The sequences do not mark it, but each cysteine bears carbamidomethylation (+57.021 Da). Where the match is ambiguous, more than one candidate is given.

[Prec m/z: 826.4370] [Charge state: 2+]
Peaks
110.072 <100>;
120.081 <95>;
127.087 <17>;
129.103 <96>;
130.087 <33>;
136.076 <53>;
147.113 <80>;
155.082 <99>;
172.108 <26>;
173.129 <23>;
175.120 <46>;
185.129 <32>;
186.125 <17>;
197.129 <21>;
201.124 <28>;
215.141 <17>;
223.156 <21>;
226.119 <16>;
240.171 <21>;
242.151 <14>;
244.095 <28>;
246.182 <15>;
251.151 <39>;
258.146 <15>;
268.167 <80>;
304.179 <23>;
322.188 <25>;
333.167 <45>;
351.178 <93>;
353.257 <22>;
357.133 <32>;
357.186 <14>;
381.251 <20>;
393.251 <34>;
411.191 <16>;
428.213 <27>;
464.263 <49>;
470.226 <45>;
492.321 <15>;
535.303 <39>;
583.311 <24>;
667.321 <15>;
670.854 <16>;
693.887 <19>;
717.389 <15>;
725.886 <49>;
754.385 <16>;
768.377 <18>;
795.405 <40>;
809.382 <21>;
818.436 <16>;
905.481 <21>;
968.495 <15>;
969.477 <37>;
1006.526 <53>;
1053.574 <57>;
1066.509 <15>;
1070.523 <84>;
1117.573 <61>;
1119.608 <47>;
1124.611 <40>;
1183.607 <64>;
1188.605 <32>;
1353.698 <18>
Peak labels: 147.113 (y1), 1117.573 (y9), 1188.605 (y10), 351.178 (b3), 464.263 (b4), 535.303 (b5), 129.103 (y1-H2O), 130.087 (y1-NH3), 258.146 (y2-H2O), 1053.574 (y9-CH4SO), 1124.611 (y10-CH4SO), 333.167 (b3-H2O), 186.125 (a2), 226.119 (internal-APG), 322.188 (internal-HLA), 110.072 (imm H)
Best hit: NVHLAPGWLM(+15.99)QLEK
How sure: 90%
Also possible: none
Mods: oxidation on M10 | Molecular formula: C75H118N20O20S | Calculated monoisotopic mass: 1650.8552 Da | Bond coverage: 4 of 13 | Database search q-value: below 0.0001 | Species: Homo sapiens | Observed mass: 1650.859 Da | Residues the ladder does not order: N1-H3, P6-E13

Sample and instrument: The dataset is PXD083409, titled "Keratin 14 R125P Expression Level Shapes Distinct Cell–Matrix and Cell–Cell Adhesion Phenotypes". The analysed material came from Homo sapiens. The sample: material: integrin adhesion complexes from keratinocytes; time: 72 h culture; extract: DTBP-crosslinked integrin adhesion complex isolation, in-gel trypsin digestion. Proteolytic enzyme: trypsin. Spectrometer: Q Exactive HF.